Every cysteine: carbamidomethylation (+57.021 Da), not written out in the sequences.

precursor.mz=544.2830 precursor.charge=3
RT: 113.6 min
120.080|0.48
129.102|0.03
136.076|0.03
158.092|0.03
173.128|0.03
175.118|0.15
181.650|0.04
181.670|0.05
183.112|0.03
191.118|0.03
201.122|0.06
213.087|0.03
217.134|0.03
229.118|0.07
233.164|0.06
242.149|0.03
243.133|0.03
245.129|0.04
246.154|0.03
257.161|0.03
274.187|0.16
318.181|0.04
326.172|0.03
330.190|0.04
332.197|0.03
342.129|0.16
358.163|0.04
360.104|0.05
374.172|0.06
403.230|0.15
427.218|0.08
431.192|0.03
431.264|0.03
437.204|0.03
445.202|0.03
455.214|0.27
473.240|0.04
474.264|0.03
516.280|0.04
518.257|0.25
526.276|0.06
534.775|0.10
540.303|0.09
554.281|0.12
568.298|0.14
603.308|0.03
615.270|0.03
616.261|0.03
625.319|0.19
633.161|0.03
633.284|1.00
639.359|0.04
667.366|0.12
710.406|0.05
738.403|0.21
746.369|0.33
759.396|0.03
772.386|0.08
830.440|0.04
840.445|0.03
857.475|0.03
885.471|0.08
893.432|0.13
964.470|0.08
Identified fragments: 120.080 imm(F), 158.092 y1-17, 175.118 y1, 201.122 ID-28 internal, 213.087 PD internal, 229.118 ID internal, 243.133 EI internal, 257.161 y2-17, 274.187 y2, 318.181 VAF internal, 326.172 b3, 332.197 AFI internal, 342.129 PDE internal, 358.163 DEI internal, 360.104 DDE internal, 403.230 y3, 427.218 a4, 431.264 IVAF internal, 437.204 b4-18, 455.214 b4, 518.257 y4, 540.303 a5, 554.281 PDEIV internal, 568.298 b5, 615.270 y5-18, 616.261 y5-17, 625.319 PDEIVA internal, 633.284 y5, 667.366 b6, 710.406 a7, 738.403 b7, 746.369 y6, 857.475 a8, 885.471 b8, 893.432 y7, 964.470 y8
Proposed sequence: LPDEIVAFIDDEVR
Reliability: confident, 99%
Formula: C73H115N17O25; Calculated monoisotopic mass: 1629.8250 Da; Matched intensity: 81%; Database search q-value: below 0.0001; Order not shown by the fragments: L1-D3

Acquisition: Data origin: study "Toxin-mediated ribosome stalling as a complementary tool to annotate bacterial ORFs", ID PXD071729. The specimen is from Mycobacterium tuberculosis H37Rv. Proteolytic enzyme: trypsin. Instrument: Orbitrap Eclipse.